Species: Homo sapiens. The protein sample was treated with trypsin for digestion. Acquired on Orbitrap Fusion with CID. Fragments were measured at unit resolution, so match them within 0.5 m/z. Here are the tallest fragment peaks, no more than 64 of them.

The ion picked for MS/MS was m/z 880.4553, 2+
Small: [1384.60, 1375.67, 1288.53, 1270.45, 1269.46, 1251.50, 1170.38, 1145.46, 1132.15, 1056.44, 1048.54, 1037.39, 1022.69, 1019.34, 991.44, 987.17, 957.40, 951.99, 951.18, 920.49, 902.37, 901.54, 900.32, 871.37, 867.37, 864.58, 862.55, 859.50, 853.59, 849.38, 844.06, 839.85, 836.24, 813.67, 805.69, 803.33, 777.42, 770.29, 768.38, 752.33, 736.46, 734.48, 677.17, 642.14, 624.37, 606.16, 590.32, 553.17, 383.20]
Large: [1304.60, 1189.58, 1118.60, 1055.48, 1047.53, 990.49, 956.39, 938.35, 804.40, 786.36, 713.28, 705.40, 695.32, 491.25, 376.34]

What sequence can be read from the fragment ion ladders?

The precursor is at m/z 880.4553, its charge is 2+, and its neutral mass is 1758.896 Da.

The y ions, taken from the C-terminus, build up from water plus a proton (19.018):
y1 376.34: +357.32 = K(+229.16)
y2 491.25: +114.91 = D
y3 590.32: +99.07 = V
y4 705.40: +115.08 = D
y5 804.40: +99.00 = V
y6 990.49: +186.09 = W
y7 1047.53: +57.04 = G
y8 1118.60: +71.07 = A
y9 1189.58: +70.98 = A
y10 1304.60: +115.02 = D
y11 1375.67: +71.07 = A
End of the y ladder to MH+: 384.23 = unidentified residues

Series: b; read from: N-terminus; start: a proton (1.007):
b? 642.14: +641.13 = unidentified residues
b? 713.28: +71.14 = A
b? 770.29: +57.01 = G
b? 956.39: +186.10 = W
b? 1055.48: +99.09 = V
b? 1170.38: +114.90 = D
b? 1269.46: +99.08 = V
b? 1384.60: +115.14 = D
Mass difference, last b ion to MH+ minus H2O: 357.29 = K(+229.16)

Sequence with mass gaps: <384.23>ADAAGWVDVDK(tmt).

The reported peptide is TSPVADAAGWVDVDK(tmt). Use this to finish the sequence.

TSPV weighs 384.201, for the gap of 384.23.
The whole peptide comes to 1758.899 Da, against 1758.896 measured.

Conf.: 99%
Peaks accounted for: 376.34 [y1]; 491.25 [y2]; 553.17 [b6-H2O]; 590.32 [y3]; 642.14 [b7]; 695.32 [b8-H2O]; 705.40 [y4]; 713.28 [b8]; 752.33 [b9-H2O]; 770.29 [b9]; 777.42 [y13-H2O 2+]; 786.36 [y13 2+ or y5-H2O]; 804.40 [y5]; 871.37 [p-H2O 2+]; 938.35 [b10-H2O]; 956.39 [b10]; 957.40 [b10 13C]; 990.49 [y6]; 991.44 [y6 13C]; 1037.39 [b11-H2O]; 1047.53 [y7]; 1048.54 [y7 13C]; 1055.48 [b11]; 1056.44 [b11 13C]; 1118.60 [y8]; 1170.38 [b12]; 1189.58 [y9]; 1251.50 [b13-H2O]; 1269.46 [b13]; 1270.45 [b13 13C]; 1304.60 [y10]; 1375.67 [y11]; 1384.60 [b14]